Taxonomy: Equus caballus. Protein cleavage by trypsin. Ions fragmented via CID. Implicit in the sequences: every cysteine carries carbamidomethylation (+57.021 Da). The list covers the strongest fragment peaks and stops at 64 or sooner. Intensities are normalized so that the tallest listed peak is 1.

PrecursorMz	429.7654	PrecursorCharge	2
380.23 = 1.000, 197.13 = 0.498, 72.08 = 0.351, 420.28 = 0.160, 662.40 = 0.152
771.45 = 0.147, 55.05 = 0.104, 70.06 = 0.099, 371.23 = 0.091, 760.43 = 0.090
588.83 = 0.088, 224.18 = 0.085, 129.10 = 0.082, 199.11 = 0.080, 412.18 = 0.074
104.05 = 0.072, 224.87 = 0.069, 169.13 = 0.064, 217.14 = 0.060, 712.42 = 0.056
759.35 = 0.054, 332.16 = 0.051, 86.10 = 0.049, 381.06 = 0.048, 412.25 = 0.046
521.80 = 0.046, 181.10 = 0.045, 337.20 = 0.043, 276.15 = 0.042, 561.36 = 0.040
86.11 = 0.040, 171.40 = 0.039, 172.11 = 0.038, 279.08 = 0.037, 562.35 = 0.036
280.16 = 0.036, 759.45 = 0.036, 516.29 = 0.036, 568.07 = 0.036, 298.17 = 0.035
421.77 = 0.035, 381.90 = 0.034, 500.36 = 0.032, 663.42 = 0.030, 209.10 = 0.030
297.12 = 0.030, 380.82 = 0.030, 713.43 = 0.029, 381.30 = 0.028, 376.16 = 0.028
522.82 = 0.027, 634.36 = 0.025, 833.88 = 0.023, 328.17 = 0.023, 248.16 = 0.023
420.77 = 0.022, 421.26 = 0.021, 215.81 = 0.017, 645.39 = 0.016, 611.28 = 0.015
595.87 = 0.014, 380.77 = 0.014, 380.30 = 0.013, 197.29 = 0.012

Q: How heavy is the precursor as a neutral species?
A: Mass (neutral) 857.516 Da, computed as (m/z − 1.00728) × 2.

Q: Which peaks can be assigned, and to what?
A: immonium P at 70.06; immonium V at 72.08; immonium L/I at 86.10; y1-H2O at 129.10; a2 at 169.13; b2 at 197.13; y2 at 248.16; b3-H2O at 280.16; b3 at 298.17; y7-H2O++ at 371.23; y7++ at 380.23; precursor-H2O++ at 420.77; precursor-NH3++ at 421.26; y5 at 561.36; y6-NH3 at 645.39; y6 at 662.40; b7 at 712.42; y7 at 759.45

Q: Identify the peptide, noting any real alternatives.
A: VPTVTITK
Assignment confidence: fairly high, 95%
Next best: n/a

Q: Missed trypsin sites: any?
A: None.

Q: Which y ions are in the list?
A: y2, y5, y6 and y7.

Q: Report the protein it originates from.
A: IQ domain-containing protein N (A0A9L0S995), residues 402 to 409 (shared; other genes: 4).

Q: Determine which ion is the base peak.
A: That's y7++ at m/z 380.23, in other words the last 7 residues (PTVTITK), charge 2+.